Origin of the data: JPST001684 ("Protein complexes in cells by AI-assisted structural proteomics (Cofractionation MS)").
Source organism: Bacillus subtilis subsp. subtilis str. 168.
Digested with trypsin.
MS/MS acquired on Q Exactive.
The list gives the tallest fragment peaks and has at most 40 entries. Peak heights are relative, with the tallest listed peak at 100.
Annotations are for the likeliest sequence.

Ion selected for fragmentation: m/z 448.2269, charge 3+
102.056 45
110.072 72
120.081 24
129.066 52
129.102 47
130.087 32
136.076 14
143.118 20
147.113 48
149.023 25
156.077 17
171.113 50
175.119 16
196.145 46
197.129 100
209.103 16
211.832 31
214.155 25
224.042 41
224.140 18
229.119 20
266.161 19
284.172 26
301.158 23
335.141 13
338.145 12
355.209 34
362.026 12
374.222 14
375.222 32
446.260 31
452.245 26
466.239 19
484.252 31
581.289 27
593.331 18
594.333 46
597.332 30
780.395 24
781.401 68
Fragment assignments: {"y1 +K": 147.113, "y2 +H": 284.172, "y3 +A": 355.209, "y4 +E": 484.252, "y5 +L": 597.332, "y1-H2O": 129.102, "y1-NH3": 130.087, "y2-H2O": 266.161, "y4-H2O": 466.239, "b2-H2O": 224.140, "b5-H2O": 581.289, "a2": 214.155, "EAH internal": 338.145, "imm. E": 102.056, "imm. H": 110.072}
Likeliest peptide: QILDEM(ox)LEAHK 99%
Elemental formula: C57H95N15O20S
Intensity explained: 38%
Source protein: Probable 6-phospho-beta-glucosidase (licH, P46320)
Location: 420-430
Order not shown by the fragments: Q1-M6